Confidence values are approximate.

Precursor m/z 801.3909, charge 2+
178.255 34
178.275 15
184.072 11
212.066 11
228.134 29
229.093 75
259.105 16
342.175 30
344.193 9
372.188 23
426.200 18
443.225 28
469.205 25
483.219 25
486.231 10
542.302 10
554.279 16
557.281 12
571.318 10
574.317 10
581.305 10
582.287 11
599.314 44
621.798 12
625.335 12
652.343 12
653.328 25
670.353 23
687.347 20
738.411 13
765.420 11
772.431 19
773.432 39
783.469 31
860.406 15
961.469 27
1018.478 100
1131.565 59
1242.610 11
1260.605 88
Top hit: NNIELGTACGKYYR 90%
PTMs: none | Molecular formula: C69H108N20O22S | Theoretical neutral mass: 1600.7668 Da | Precursor mass error: +0.3 ppm | Explained intensity: 49% | Bonds covered: 6 of 13 | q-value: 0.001
Ion assignments: y9+ (1018.478); y11+ (1260.605); b2+ (229.093); y10+ (1131.565); b3+ (342.175); int(NI) (228.134); y8+ (961.469); y12++ (687.347); y7+ (860.406); y10-H2O++ (557.281); y11-H2O++ (621.798); b2-NH3+ (212.066); y11-H2O+ (1242.610)

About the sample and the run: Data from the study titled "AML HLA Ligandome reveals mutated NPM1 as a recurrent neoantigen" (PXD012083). The sample was sourced from Homo sapiens. Experimental condition: clinical group: acute myeloid leukemia; extract: HLA-bound peptides (immunoprecipitation). The workflow contained no protease digestion step. Precursor fragmentation: HCD.